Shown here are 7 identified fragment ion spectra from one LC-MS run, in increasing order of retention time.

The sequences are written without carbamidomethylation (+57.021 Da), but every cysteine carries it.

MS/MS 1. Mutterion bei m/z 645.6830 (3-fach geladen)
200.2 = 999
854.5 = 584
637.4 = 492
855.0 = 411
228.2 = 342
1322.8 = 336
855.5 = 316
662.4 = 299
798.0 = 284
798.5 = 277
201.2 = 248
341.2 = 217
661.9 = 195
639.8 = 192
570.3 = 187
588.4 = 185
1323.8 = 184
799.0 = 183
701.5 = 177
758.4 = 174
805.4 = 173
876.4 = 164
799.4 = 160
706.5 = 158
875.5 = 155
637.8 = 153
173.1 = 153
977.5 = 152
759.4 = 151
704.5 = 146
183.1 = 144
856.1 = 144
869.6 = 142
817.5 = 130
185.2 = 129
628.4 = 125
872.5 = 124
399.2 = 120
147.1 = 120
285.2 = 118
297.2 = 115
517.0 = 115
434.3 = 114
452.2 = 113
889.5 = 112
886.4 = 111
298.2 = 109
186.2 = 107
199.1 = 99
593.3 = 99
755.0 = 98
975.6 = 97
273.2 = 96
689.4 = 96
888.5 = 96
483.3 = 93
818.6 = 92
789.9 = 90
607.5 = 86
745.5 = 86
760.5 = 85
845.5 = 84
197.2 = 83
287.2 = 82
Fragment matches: y1 +K 147.1, y8 888.5, y12 1322.8, y12^2 661.9, y15^2 +SGK 798.0, y16^2 +L 854.5, y16^3 570.3, b2 +NL 228.2, b3 +L 341.2, y6-H2O 628.4, a2 or y2-H2O 200.2, prec-H2O^3 639.8, y12+i 1323.8
Peptide: NLLSGKPISHELQNDAAK
Confidence: fairly high, 90%

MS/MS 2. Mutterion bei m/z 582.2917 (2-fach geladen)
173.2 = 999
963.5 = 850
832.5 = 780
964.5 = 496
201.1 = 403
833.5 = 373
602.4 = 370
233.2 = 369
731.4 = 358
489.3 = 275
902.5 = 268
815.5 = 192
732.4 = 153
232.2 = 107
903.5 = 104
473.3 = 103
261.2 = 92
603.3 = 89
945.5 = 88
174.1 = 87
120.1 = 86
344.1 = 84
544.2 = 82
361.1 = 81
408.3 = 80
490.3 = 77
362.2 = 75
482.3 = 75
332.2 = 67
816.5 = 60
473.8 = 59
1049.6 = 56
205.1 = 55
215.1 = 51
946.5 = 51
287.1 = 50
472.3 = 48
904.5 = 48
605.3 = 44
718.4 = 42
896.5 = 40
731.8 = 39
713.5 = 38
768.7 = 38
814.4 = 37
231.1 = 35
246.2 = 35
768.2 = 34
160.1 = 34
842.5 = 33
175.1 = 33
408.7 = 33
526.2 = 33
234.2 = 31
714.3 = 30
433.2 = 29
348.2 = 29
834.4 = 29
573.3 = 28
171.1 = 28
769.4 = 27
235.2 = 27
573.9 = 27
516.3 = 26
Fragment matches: y1 +R 175.1, y2 +G 232.2, y3 +E 361.1, y4 +Q 489.3, y5 +I 602.4, y6 +E 731.4, y7 +T 832.5, y8 +M 963.5, y8^2 482.3, b2 +SI 201.1, b3 +M 332.2, b4 +T 433.2, y2-NH3 215.1, y3-NH3 344.1, y4-NH3 472.3, y6-H2O 713.5, y7-H2O 814.4, y7-NH3 815.5, y8-H2O 945.5, y8-H2O^2 473.3, b5-H2O 544.2, a2 173.2, y4+i 490.3, y5+i 603.3, y7-NH3+i 816.5, y7+i 833.5, y8+i 964.5
Peptide: SIMTEIQEGR
Confidence: high, 99%

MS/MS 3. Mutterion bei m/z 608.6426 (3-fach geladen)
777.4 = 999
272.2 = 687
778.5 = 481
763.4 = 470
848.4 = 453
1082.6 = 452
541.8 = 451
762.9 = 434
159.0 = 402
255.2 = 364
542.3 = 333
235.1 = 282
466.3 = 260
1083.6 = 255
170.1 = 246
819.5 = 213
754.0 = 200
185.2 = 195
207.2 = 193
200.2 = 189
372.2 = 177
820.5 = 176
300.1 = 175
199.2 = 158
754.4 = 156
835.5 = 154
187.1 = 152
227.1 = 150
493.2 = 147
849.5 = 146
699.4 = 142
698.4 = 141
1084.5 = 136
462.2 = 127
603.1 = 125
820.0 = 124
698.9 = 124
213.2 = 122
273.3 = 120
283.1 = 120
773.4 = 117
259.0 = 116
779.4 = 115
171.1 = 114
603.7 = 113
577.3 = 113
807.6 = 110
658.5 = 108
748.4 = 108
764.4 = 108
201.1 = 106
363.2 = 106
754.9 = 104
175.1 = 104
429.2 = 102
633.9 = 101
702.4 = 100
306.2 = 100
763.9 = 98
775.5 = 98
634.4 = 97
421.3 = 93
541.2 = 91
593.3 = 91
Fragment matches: y1 +R 175.1, y3 +QY 466.3, y6 +PVD 777.4, y7 +A 848.4, y8^2 +H 493.2, y9 +P 1082.6, y9^2 541.8, y10^2 +A 577.3, y11^2 +L 633.9, y12^2 +E 698.4, y13^2 +E 762.9, y14^2 +L 819.5, b2 +WL 300.1, b3 +E 429.2, a2 272.2, immonium W 159.0, y6+i 778.5, y7+i 849.5, y9+i 1083.6
Peptide: WLEELAPHAPVDQYR
Confidence: high, 99%

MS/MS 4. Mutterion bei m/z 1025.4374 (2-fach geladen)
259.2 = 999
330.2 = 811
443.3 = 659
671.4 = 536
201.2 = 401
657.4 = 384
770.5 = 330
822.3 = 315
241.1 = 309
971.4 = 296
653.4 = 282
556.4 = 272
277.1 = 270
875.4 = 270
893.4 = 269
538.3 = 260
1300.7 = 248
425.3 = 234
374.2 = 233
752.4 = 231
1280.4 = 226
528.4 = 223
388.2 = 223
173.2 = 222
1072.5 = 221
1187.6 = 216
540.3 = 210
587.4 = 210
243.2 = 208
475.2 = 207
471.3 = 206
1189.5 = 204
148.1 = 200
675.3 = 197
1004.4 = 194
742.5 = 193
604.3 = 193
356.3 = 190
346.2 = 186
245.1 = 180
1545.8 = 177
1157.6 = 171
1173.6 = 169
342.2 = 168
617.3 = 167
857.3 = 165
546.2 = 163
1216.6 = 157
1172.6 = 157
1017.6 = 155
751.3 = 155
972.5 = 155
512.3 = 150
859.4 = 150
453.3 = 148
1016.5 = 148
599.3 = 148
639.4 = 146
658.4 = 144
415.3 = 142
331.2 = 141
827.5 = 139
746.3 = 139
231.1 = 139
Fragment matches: y1 +E 148.1, y2 +E 277.1, y6 751.3, y7 +A 822.3, y8 +A 893.4, y12 1280.4, b2 +SL 201.2, b3 +E 330.2, b4 +L 443.3, b5 +L 556.4, b6 +D 671.4, b7 +V 770.5, b8 +G 827.5, b11 +SNE 1157.6, y2-H2O 259.2, y3-H2O 388.2, y8-H2O 875.4, y9-H2O 1004.4, b4-H2O 425.3, b5-H2O 538.3, b6-H2O 653.4, b7-H2O 752.4, a2 173.2, a4 415.3, a5 528.4, a7 742.5, prec-H2O^2 1016.5
Peptide: SLELLDVGSNEAADDDEEE
Confidence: high, 99%

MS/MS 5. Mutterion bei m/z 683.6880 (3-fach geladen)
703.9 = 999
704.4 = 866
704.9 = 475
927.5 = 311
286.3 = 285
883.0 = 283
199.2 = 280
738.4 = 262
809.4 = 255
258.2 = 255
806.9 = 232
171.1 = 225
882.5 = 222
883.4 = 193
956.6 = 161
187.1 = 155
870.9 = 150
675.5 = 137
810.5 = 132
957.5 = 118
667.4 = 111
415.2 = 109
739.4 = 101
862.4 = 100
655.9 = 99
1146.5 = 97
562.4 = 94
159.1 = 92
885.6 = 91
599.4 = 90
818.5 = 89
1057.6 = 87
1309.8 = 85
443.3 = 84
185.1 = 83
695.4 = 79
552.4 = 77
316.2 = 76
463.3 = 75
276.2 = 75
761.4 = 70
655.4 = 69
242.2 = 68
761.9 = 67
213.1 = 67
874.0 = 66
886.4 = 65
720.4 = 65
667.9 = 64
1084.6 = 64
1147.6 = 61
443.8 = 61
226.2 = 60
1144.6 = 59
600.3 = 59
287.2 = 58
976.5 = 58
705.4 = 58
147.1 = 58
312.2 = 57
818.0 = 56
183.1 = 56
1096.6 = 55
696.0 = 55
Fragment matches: y3^2 +LYR 226.2, y8 1084.6, y10 +PK 1309.8, y10^2 655.4, y11^2 +P 703.9, y12^2 +D 761.4, y13^2 +I 818.0, y14^2 +E 882.5, b2 +VW 286.3, b3 +E 415.2, a2 258.2, immonium W 159.1
Peptide: VWEIDPPKDLNQYLYR
Confidence: fairly high, 90%

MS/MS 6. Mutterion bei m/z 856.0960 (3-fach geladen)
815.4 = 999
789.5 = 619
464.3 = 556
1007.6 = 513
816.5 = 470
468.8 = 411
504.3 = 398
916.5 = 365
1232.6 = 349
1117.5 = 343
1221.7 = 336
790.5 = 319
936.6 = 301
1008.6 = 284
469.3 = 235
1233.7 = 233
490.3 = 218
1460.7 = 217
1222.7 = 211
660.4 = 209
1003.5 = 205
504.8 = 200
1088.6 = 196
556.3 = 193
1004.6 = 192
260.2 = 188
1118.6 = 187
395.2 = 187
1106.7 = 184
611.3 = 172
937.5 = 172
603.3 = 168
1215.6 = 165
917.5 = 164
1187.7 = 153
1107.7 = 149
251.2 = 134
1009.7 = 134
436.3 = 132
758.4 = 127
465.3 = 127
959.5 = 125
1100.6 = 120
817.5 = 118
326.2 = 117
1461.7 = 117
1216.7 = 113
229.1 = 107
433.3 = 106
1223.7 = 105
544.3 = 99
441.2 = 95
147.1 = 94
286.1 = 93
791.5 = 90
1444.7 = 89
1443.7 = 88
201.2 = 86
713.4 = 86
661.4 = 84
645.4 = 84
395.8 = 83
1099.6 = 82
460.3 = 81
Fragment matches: y1 +K 147.1, y2 +I 260.2, y4 +DD 490.3, y5 +I 603.3, y7 +PD 815.4, y8 +T 916.5, y9 +S 1003.5, y10 +N 1117.5, y11 +D 1232.6, y13 +DL 1460.7, b2 +LH 251.2, b5 +GGV 464.3, b7 +PV 660.4, b8 +E 789.5, b8^2 395.2, b9 +F 936.6, b9^2 468.8, b10 +A 1007.6, b10^2 504.3, b11 +V 1106.7, b12 +D 1221.7, b12^2 611.3, y10-H2O 1099.6, y10-NH3 1100.6, y11-NH3 1215.6, y13-NH3 1443.7, b11-H2O 1088.6, a5 436.3, b5+i 465.3, b7+i 661.4, b8+i 790.5, y7+i 816.5, y8+i 917.5, b9+i 937.5, b10+i 1008.6, b11+i 1107.7, y10+i 1118.6, y11-NH3+i 1216.7, b12+i 1222.7, y11+i 1233.7, y13-NH3+i 1444.7, y13+i 1461.7
Peptide: LHGGVPVEFAVDLDNSTPDIDDIK
Confidence: high, 99%

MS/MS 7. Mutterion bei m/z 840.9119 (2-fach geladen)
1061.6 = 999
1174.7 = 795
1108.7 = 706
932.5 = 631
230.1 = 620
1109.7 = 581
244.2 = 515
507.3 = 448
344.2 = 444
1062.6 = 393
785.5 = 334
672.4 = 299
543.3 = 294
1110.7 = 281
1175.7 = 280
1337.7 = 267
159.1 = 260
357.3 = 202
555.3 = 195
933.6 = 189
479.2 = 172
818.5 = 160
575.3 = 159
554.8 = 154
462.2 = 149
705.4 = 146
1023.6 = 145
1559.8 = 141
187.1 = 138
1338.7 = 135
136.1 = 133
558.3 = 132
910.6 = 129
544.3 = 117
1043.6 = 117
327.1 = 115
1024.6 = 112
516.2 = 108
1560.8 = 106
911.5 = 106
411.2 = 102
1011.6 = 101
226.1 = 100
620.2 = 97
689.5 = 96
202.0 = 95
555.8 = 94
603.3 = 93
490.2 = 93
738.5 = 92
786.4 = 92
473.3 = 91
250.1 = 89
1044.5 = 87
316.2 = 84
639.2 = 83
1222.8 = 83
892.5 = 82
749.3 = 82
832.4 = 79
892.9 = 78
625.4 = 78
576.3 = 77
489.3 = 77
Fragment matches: y2 +PK 244.2, y3 +L 357.3, y5 +GE 543.3, y6 +E 672.4, y7 +L 785.5, y8 +F 932.5, y9 +E 1061.6, y10 +L 1174.7, y11 +Y 1337.7, b2 +ND 230.1, b3 +N 344.2, b4 +Y 507.3, b5 +L 620.2, b6 +E 749.3, y2-H2O 226.1, y9-H2O 1043.6, b3-NH3 327.1, b4-H2O 489.3, b4-NH3 490.2, b5-NH3 603.3, a2 202.0, a3 316.2, a4 479.2, immonium Y 136.1, y5+i 544.3, y7+i 786.4, y8+i 933.6, y9+i 1062.6, y10+i 1175.7, y11+i 1338.7
Peptide: NDNYLEFLEGELPK
Confidence: high, 99%

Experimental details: The sample was taken from Nitrosopumilus maritimus SCM1. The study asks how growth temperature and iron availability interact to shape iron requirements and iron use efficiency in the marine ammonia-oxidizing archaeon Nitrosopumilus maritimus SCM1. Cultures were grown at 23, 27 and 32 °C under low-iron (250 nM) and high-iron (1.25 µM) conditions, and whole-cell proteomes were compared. The sample: strain: SCM1; material: whole cells; medium: trace metal clean medium with 1 mM ammonia. Digestion was done with trypsin. Source instrument: Orbitrap Fusion. Fragment masses are of low resolution, good to about 0.5 m/z.